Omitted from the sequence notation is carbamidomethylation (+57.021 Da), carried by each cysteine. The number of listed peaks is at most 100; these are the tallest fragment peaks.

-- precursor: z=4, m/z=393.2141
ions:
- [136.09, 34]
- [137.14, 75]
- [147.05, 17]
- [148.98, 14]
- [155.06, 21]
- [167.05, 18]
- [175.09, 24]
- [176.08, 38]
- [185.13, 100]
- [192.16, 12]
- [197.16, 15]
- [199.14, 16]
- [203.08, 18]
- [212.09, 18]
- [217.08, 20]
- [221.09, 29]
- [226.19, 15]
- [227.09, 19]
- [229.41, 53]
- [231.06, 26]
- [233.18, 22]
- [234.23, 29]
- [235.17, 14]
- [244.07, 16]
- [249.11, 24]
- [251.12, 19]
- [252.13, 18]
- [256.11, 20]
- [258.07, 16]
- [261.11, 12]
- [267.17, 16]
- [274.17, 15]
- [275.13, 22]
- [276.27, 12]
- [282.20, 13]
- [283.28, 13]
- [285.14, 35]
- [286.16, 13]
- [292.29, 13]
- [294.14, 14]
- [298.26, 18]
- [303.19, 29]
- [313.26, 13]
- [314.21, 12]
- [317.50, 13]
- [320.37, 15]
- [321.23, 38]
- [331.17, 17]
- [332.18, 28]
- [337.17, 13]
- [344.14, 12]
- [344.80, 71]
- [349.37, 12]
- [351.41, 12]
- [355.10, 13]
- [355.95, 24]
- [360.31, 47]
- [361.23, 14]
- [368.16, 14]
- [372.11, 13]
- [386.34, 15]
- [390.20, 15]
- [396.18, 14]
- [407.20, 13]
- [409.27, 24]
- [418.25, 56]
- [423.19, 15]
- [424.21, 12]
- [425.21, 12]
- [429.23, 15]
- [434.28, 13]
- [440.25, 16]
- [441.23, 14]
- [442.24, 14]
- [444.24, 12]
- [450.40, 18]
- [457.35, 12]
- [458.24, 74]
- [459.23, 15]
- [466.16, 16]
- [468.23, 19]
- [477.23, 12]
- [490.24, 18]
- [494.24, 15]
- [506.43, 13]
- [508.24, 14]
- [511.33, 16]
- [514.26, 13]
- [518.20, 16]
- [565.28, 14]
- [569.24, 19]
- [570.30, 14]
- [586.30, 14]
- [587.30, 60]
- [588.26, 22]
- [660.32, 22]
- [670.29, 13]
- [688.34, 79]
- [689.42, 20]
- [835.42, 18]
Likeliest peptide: NK(+8.01)QDQLFTEHK(+8.01)R(+10.01) - 99%
PTMs: a heavy SILAC label on K2, a heavy SILAC label on K11 and a heavy SILAC label on R12; Monoisotopic mass: 1568.8270 Da; Error: +0.2 ppm; Intensity explained: 31%; Protein: GATOR2 complex protein WDR24 (WDR24, Q96S15); Species: Homo sapiens; Measured neutral mass: 1568.827 Da; Order not fixed by the main ion series: N1-K2, Q3-D4, Q5-L6
Peaks accounted for:
- 167.05: y1-H2O
- 185.13: y1
- 251.12: b2
- 321.23: y2
- 344.80: y5 2+
- 368.16: b6 2+
- 418.25: y6 2+
- 440.25: y3-H2O
- 458.24: y3
- 459.23: y3 iso1
- 477.23: b4-NH3
- 494.24: b4
- 587.30: y4
- 588.26: y4 iso1
- 660.32: y10 2+
- 688.34: y5
- 689.42: y5 iso1
- 835.42: y6

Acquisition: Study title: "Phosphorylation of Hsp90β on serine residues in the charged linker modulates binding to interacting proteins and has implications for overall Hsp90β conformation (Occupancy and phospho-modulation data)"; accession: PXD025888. Taxonomy: Homo sapiens. MS used: Orbitrap Fusion. Fragment tolerance: 0.5 m/z.